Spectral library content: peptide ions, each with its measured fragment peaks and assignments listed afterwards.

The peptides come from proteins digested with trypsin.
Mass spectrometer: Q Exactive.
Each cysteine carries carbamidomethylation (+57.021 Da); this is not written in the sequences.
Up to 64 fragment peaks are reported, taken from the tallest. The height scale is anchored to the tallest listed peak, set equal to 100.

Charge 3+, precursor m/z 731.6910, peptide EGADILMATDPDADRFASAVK
[102.056, 4] a1+; [104.054, 7] imm. M; [110.072, 6]; [120.081, 13] imm. F; [129.103, 15] y1-H2O+; [130.087, 15] y1-NH3+; [136.076, 6]; [141.066, 4]; [143.082, 3]; [147.113, 21] y1+
[155.082, 4] AT-H2O internal; [159.077, 5] a2+; [169.061, 7] b2-H2O+; [169.134, 10]; [171.113, 3] AV internal; [173.093, 4] AT internal; [175.090, 8] MA-CO internal; [175.120, 4]; [183.150, 3]; [185.093, 4] DP-CO internal
[187.072, 10] b2+; [199.181, 3] IL-CO internal; [201.124, 8] DI-CO internal; [203.086, 6] MA internal; [212.103, 6]; [213.088, 4] DP internal; [215.140, 4]; [217.137, 20] LM-CO internal; [227.176, 4] IL internal; [229.118, 6] DI internal
[240.098, 6] b3-H2O+; [244.094, 5] GAD internal; [245.133, 12] LM internal; [246.181, 6] y2+; [258.109, 3] b3+; [270.108, 4]; [283.141, 4]; [309.120, 8]; [316.169, 3] LMA internal; [327.131, 5]
[355.125, 31] b4-H2O+; [357.178, 4] GADI internal; [373.136, 10] b4+; [440.215, 11]; [441.200, 9]; [458.226, 6] a5+; [468.208, 7] b5-H2O+; [482.764, 3] y9++; [486.220, 5] b5+; [532.251, 4]
[589.371, 5]; [778.466, 5] y7+; [790.417, 5]; [903.435, 5]; [931.427, 11]; [964.521, 6] y9+; [1002.487, 5]; [1030.497, 6]; [1048.498, 3]; [1176.605, 100] y11+
[1291.625, 5] y12+; [1463.681, 14]; [1594.750, 11] y15+; [1707.835, 6] y16+
How sure: 99%

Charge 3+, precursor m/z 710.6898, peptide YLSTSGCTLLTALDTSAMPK
[101.071, 11]; [102.056, 11]; [104.053, 6] imm. M; [110.072, 11]; [119.082, 7]; [120.081, 63]; [129.102, 31] y1-H2O+; [130.086, 15] y1-NH3+; [133.044, 5] imm. C(cam); [136.076, 100] imm. Y
[141.102, 5]; [145.097, 10]; [147.113, 34] y1+; [157.133, 5]; [159.092, 6]; [171.076, 11]; [173.092, 12]; [183.113, 13]; [186.125, 4]; [187.144, 4]
[189.087, 4]; [197.129, 11]; [201.124, 77]; [204.135, 13]; [215.139, 6]; [217.098, 6]; [226.156, 5] y2-H2O+; [229.119, 31]; [235.107, 10]; [242.112, 5] TSA-H2O internal
[244.166, 62] y2+; [245.093, 6]; [249.160, 57] a2+; [257.125, 5]; [260.126, 4] TSA internal; [262.119, 44]; [277.155, 16] b2+; [297.120, 4]; [312.156, 4]; [315.130, 4]
[319.161, 12]; [357.142, 5]; [358.162, 18]; [361.187, 10]; [369.250, 5]; [375.158, 5]; [375.206, 13] y3+; [401.201, 5] TALD internal; [443.815, 9]; [446.241, 4] y4+
[546.286, 4]; [634.322, 9] y6+; [668.223, 4]; [727.369, 5]; [749.351, 7] y7+; [862.435, 6] y8+; [920.439, 11]; [934.483, 4]; [948.508, 7]; [1034.509, 6] y10+
[1035.530, 5]; [1061.610, 4]; [1147.588, 5]; [1736.721, 5]
How sure: 99%

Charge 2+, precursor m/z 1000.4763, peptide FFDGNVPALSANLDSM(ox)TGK
[120.081, 100] imm. F; [129.103, 29] y1-H2O+; [132.081, 6]; [136.076, 23]; [141.102, 11]; [159.092, 8]; [166.087, 10]; [169.097, 19]; [172.072, 12]; [174.128, 8]
[175.119, 8]; [186.125, 6] y2-H2O+; [187.087, 7]; [204.135, 7] y2+; [217.098, 7]; [226.156, 6]; [227.102, 12]; [257.125, 8]; [260.140, 17]; [263.103, 9]
[267.150, 34] a2+; [271.140, 11] GNV internal; [278.153, 5]; [282.182, 10] PAL internal; [287.099, 36] DGN internal; [288.134, 31]; [295.144, 13] b2+; [305.181, 8] y3+; [318.149, 9]; [321.197, 20]
[347.139, 13]; [349.189, 7]; [386.164, 17] DGNV internal; [389.145, 11]; [410.173, 13] b3+; [434.167, 17] FDGN internal; [464.220, 8]; [475.255, 21] y5-CH4SO+; [488.216, 21]; [505.242, 6]
[516.209, 8]; [518.205, 6]; [533.235, 13]; [536.218, 19]; [537.271, 7]; [539.251, 15] y5+; [564.209, 8] b5-NH3+; [581.240, 7] b5+; [590.273, 17] y6-CH4SO+; [635.282, 26]
[654.275, 14] y6+; [680.304, 16] b6+; [782.407, 10]; [881.400, 6] y8+; [952.451, 8] y9+; [975.462, 21]; [1088.564, 10] y11-CH4SO+; [1231.574, 15]; [1232.565, 17]; [1255.580, 7]
[1256.655, 88] y13-CH4SO+; [1258.639, 7]; [1320.646, 55] y13+; [1322.638, 6]
How sure: 99%

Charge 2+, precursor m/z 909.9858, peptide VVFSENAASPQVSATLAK
[101.071, 11] imm. Q; [120.081, 90] imm. F; [129.103, 11] y1-H2O+; [130.087, 4] y1-NH3+; [147.113, 14] y1+; [171.150, 79] a2+; [186.087, 10] NA internal; [199.072, 6]; [199.144, 82] b2+; [205.102, 7]
[207.113, 9] FS-CO internal; [217.080, 10]; [217.100, 11]; [218.150, 19] y2+; [219.150, 6] VF-CO internal; [226.083, 4] EN-H2O internal; [226.119, 43] PQ internal; [235.108, 18] FS internal; [242.114, 4]; [244.093, 7] EN internal
[247.145, 6] VF internal; [257.126, 6] NAA internal; [297.120, 6]; [301.191, 9]; [313.150, 6] SPQ internal; [325.188, 40] PQV internal; [331.127, 13] SEN internal; [331.234, 10] y3+; [346.141, 18] FSE-H2O internal; [346.213, 10] b3+
[355.198, 8]; [364.151, 8] FSE internal; [384.149, 8]; [394.209, 9]; [402.163, 13] SENA internal; [412.220, 20] SPQV internal; [432.282, 19] y4+; [438.162, 5]; [445.208, 4]; [455.193, 4]
[465.246, 7]; [473.202, 5]; [478.195, 7] FSEN internal; [483.260, 12] PQVSA internal; [503.321, 14] y5+; [504.211, 6]; [549.232, 8]; [552.277, 7]; [560.234, 4]; [566.296, 16]
[584.302, 8] PQVSAT internal; [590.352, 40] y6+; [653.326, 7]; [679.375, 5]; [689.423, 15] y7+; [768.428, 5]; [914.533, 100] y9+; [1001.564, 58] y10+; [1054.595, 4] y11-H2O+; [1072.602, 43] y11+
[1143.633, 19] y12+; [1257.672, 12] y13+; [1258.693, 8]; [1473.731, 6]
How sure: 99%

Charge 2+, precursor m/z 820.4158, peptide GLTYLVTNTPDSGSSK
[101.071, 3]; [129.102, 13] y1-H2O+; [136.076, 33] imm. Y; [143.118, 28] a2+; [147.113, 7] y1+; [171.113, 16] b2+; [175.120, 5]; [185.164, 4]; [201.123, 4] VT internal; [211.182, 3]
[213.087, 10] PD internal; [215.139, 3] LT internal; [216.098, 9] TN internal; [234.148, 3] y2+; [237.124, 27] TY-CO internal; [239.174, 3]; [240.136, 4]; [247.109, 3] TY-H2O internal; [249.160, 13] YL-CO internal; [254.151, 46] b3-H2O+
[265.119, 26] TY internal; [272.160, 38] b3+; [277.155, 13] YL internal; [289.155, 5]; [301.117, 3]; [317.146, 3] TNT internal; [321.178, 5] y3+; [333.181, 5]; [360.194, 7] y4-H2O+; [378.201, 19] y4+
[389.219, 19]; [407.229, 4] a4+; [417.213, 20] b4-H2O+; [435.225, 6] b4+; [444.174, 4] PDSGS internal; [447.219, 4] y5-H2O+; [465.232, 50] y5+; [466.292, 3]; [503.297, 4]; [505.190, 3]
[520.312, 3]; [573.380, 3]; [580.256, 6] y6+; [599.227, 4]; [625.383, 3]; [638.245, 3]; [640.528, 3]; [659.303, 5] y7-H2O+; [677.308, 100] y7+; [679.324, 5]
[685.064, 3]; [760.344, 6] y8-H2O+; [778.359, 20] y8+; [780.364, 3]; [816.415, 4]; [876.376, 4]; [892.396, 7] y9+; [975.448, 6] y10-H2O+; [993.458, 27] y10+; [994.447, 16]
[1029.936, 4]; [1075.505, 6] y11-NH3+; [1092.520, 47] y11+; [1205.591, 12] y12+
How sure: 99%